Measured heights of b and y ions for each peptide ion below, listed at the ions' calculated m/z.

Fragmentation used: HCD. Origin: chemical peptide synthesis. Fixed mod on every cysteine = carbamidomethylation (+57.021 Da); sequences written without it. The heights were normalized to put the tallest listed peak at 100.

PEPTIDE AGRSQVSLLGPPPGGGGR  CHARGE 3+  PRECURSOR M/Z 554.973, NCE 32
129.066:2% b2 | 175.119:9% y1 | 250.632:16% y6²⁺ | 285.167:1% b3
289.162:1% y3 | 299.159:62% y7²⁺ | 300.167:3% b6²⁺ | 343.683:8% b7²⁺
346.183:2% y4 | 347.685:95% y8²⁺ | 372.199:2% b4 | 376.196:6% y9²⁺
400.225:9% b8²⁺ | 403.205:7% y5 | 456.767:1% b9²⁺ | 485.277:4% b10²⁺
489.280:1% y11²⁺ | 500.258:73% y6 | 533.804:2% b11²⁺ | 597.310:100% y7
599.326:12% b6 | 686.358:26% b7 | 689.875:2% y15²⁺ | 694.363:88% y8
716.389:1% b16²⁺ | 751.385:90% y9 | 799.442:57% b8 | 864.469:12% y10
912.526:23% b9 | 969.548:58% b10 | 977.553:1% y11

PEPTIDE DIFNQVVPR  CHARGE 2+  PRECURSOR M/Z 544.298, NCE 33
175.119:14% y1 | 229.118:38% b2 | 272.172:89% y2 | 299.687:2% y5²⁺
356.709:2% y6²⁺ | 371.240:57% y3 | 376.187:8% b3 | 430.243:4% y7²⁺
470.309:62% y4 | 490.230:6% b4 | 598.367:52% y5 | 618.288:8% b5
712.410:83% y6 | 717.357:4% b6 | 816.425:1% b7 | 859.478:100% y7

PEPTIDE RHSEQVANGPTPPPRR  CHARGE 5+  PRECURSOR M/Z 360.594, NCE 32
147.587:11% b2²⁺ | 175.119:50% y1 | 191.103:7% b3²⁺ | 214.640:8% y3²⁺
255.625:17% b4²⁺ | 263.166:64% y4²⁺ | 274.164:7% y7³⁺ | 294.167:20% b2
311.693:100% y5²⁺ | 319.654:77% b5²⁺ | 359.513:4% b10³⁺ | 362.217:20% y6²⁺
381.199:8% b3 | 428.273:17% y3 | 439.254:8% y8²⁺ | 496.275:5% y9²⁺
510.242:43% b4 | 525.326:38% y4 | 622.378:14% y5 | 638.300:56% b5
737.369:6% b6 | 808.406:5% b7

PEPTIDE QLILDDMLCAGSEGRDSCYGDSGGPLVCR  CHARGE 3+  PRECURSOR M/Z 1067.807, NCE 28
175.119:23% y1 | 242.150:90% b2 | 335.150:15% y2 | 355.234:58% b3
644.355:6% y5 | 701.376:11% y6 | 758.398:14% y7 | 829.412:6% b7
845.430:84% y8 | 878.380:37% y16²⁺ | 942.902:6% y17²⁺ | 960.457:11% y9
986.418:14% y18²⁺ | 1014.929:48% y19²⁺ | 1017.478:15% y10 | 1050.447:56% y20²⁺
1121.482:6% b20²⁺ | 1130.462:98% y21²⁺ | 1180.542:9% y11 | 1187.005:55% y22²⁺
1252.525:47% y23²⁺ | 1310.038:58% y24²⁺ | 1367.552:69% y25²⁺ | 1424.094:100% y26²⁺
1427.604:15% y13 | 1480.636:57% y27²⁺

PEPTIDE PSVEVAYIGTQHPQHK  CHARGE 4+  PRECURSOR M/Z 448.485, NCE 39
147.113:31% y1 | 185.092:29% b2 | 255.145:3% y4²⁺ | 284.172:66% y2
323.675:4% y5²⁺ | 349.189:3% y9³⁺ | 387.704:2% y6²⁺ | 412.230:10% y3
413.203:100% b4 | 438.228:9% y7²⁺ | 466.738:41% y8²⁺ | 509.283:91% y4
512.271:35% b5 | 523.281:13% y9²⁺ | 565.293:13% y15³⁺ | 583.309:22% b6
646.342:15% y5 | 746.372:4% b7 | 774.401:3% y6 | 875.448:3% y7
932.470:17% y8 | 1045.554:2% y9

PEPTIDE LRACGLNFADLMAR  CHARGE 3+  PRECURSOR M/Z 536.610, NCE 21
175.119:3% y1 | 245.644:3% y4²⁺ | 246.156:10% y2 | 336.187:9% b6²⁺
377.197:23% y3 | 393.208:22% b7²⁺ | 412.210:10% y7²⁺ | 466.742:47% b8²⁺
469.232:4% y8²⁺ | 490.281:25% y4 | 502.261:17% b9²⁺ | 558.282:11% b5
559.774:10% b10²⁺ | 605.308:100% y5 | 671.366:26% b6 | 676.345:59% y6
785.409:42% b7 | 823.413:18% y7 | 932.477:13% b8 | 937.456:14% y8

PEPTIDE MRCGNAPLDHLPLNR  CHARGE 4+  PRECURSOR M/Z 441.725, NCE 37
175.119:21% y1 | 250.153:8% y4²⁺ | 288.149:5% b2 | 289.162:4% y2
310.126:4% b5²⁺ | 375.224:3% y6²⁺ | 394.171:10% b7²⁺ | 402.246:11% y3
432.738:6% y7²⁺ | 448.180:2% b3 | 489.280:3% y8²⁺ | 499.299:100% y4
505.201:13% b4 | 537.806:7% y9²⁺ | 612.383:20% y5 | 619.244:30% b5
690.281:4% b6 | 749.442:15% y6 | 864.469:9% y7 | 977.553:3% y8
1015.445:3% b9

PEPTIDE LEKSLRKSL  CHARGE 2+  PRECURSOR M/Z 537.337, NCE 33
219.134:7% y2 | 243.134:24% b2 | 416.274:75% y7²⁺ | 428.274:9% b7²⁺
471.790:41% b8²⁺ | 480.795:73% y8²⁺ | 503.330:7% y4 | 616.414:13% y5
703.446:100% y6 | 831.541:84% y7 | 960.584:28% y8

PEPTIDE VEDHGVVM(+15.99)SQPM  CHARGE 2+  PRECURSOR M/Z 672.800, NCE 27
150.058:2% y1 | 229.118:1% b2 | 247.111:100% y2 | 368.685:1% b7²⁺
375.170:1% y3 | 442.203:4% b8²⁺ | 462.202:1% y4 | 481.204:1% b4
485.719:3% b9²⁺ | 538.226:2% b5 | 549.748:4% b10²⁺ | 598.274:13% b11²⁺
637.294:13% b6 | 736.362:9% b7 | 883.398:7% b8 | 970.430:3% b9
1098.488:33% b10 | 1116.481:1% y10

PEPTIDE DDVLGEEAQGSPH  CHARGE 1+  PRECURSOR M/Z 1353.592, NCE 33
156.077:33% y1 | 231.061:2% b2 | 253.130:100% y2 | 330.130:34% b3
340.162:13% y3 | 397.183:35% y4 | 443.214:13% b4 | 500.235:13% b5
525.242:15% y5 | 596.279:28% y6 | 629.278:16% b6 | 725.321:14% y7
758.320:16% b7 | 829.357:14% b8 | 854.364:4% y8 | 911.385:15% y9
957.416:5% b9 | 1014.437:7% b10 | 1024.469:7% y10 | 1101.469:4% b11
1123.538:7% y11 | 1238.565:3% y12

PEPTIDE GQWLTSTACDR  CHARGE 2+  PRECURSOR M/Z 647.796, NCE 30
175.119:7% y1 | 186.087:35% b2 | 290.146:2% y2 | 372.167:33% b3
450.177:5% y3 | 485.251:6% b4 | 521.214:11% y4 | 555.256:3% y9²⁺
586.298:4% b5 | 622.261:16% y5 | 709.293:41% y6 | 810.341:100% y7
923.425:48% y8 | 1109.504:33% y9

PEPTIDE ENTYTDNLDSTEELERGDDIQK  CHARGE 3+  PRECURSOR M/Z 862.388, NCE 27
147.113:3% y1 | 244.093:13% b2 | 275.171:4% y2 | 345.140:12% b3
388.255:8% y3 | 416.220:1% y7²⁺ | 503.282:5% y4 | 508.204:2% b4
537.283:1% y9²⁺ | 601.804:1% y10²⁺ | 609.251:1% b5 | 666.326:2% y11²⁺
716.849:3% y12²⁺ | 760.365:14% y13²⁺ | 817.879:33% y14²⁺ | 831.432:2% y7
874.421:18% y15²⁺ | 931.442:29% y16²⁺ | 951.405:1% b8 | 960.474:2% y8
988.956:52% y17²⁺ | 1039.480:100% y18²⁺ | 1121.011:37% y19²⁺ | 1171.535:22% y20²⁺
1432.691:1% y12 | 1519.724:2% y13 | 1634.750:1% y14

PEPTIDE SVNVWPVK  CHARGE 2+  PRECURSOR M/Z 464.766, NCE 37
147.113:26% y1 | 187.108:24% b2 | 246.181:11% y2 | 265.160:1% y4²⁺
301.151:12% b3 | 343.234:100% y3 | 529.313:24% y4 | 586.298:1% b5
628.382:3% y5 | 683.351:1% b6 | 742.425:12% y6 | 841.493:1% y7

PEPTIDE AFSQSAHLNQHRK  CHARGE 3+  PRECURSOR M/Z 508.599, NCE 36
219.113:31% b2 | 440.273:22% y3 | 466.762:43% y7²⁺ | 502.281:26% y8²⁺
545.797:63% y9²⁺ | 609.826:19% y10²⁺ | 653.342:100% y11²⁺ | 682.374:78% y5
795.458:82% y6 | 932.517:31% y7 | 1090.586:26% y9